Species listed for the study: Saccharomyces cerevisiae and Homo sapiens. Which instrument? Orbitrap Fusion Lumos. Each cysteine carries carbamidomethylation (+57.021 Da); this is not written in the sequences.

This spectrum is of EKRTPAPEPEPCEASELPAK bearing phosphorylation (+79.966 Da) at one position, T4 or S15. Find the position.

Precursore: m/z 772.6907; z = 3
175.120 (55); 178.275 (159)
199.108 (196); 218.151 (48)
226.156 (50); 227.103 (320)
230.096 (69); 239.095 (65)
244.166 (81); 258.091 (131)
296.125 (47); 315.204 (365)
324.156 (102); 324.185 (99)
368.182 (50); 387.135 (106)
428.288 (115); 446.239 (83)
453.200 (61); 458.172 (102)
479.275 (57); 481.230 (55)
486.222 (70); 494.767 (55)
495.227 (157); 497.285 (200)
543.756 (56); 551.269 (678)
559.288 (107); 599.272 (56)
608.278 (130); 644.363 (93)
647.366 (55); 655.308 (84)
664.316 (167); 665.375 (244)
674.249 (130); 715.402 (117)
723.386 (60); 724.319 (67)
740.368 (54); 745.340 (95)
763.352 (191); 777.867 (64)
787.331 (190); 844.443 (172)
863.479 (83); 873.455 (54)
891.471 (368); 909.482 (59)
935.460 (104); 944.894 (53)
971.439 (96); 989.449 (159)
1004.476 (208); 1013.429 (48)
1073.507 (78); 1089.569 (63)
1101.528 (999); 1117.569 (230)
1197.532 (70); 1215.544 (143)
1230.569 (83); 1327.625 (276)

When tested against y(10)++ at 551.269, y(10) at 1101.528 and y(12) at 1327.625, the placement at T4 holds and the placement at S15 does not. Site = T4; peptide = EKRT[Phospho]PAPEPEPCEASELPAK.

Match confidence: high, 99%
Peak assignments:
199.108: internal PE-CO
218.151: y(2)
227.103: internal PE
230.096: internal PC-CO
258.091: internal PC
315.204: y(3)
324.156: internal PEP
387.135: internal EPC
428.288: y(4)
446.239: b(8)-H3PO4++
453.200: internal PEPE
458.172: internal PCEA
486.222: b(8)-H2O++
494.767: b(9)-H3PO4++
495.227: b(8)++
497.285: b(4)-H3PO4
543.756: b(9)++
551.269: y(10)++
559.288: b(10)-H3PO4++
599.272: b(10)-H2O++
608.278: b(10)++
644.363: y(6)
655.308: y(12)-H2O++
664.316: y(12)++
665.375: b(6)-H3PO4
674.249: internal PCEASE
715.402: y(7)
745.340: b(6)-H2O
763.352: b(6)
844.443: y(8)
891.471: b(8)-H3PO4
944.894: b(16)++
971.439: b(8)-H2O
989.449: b(8)
1004.476: y(9)
1101.528: y(10)
1117.569: b(10)-H3PO4
1197.532: b(10)-H2O
1215.544: b(10)
1230.569: y(11)
1327.625: y(12)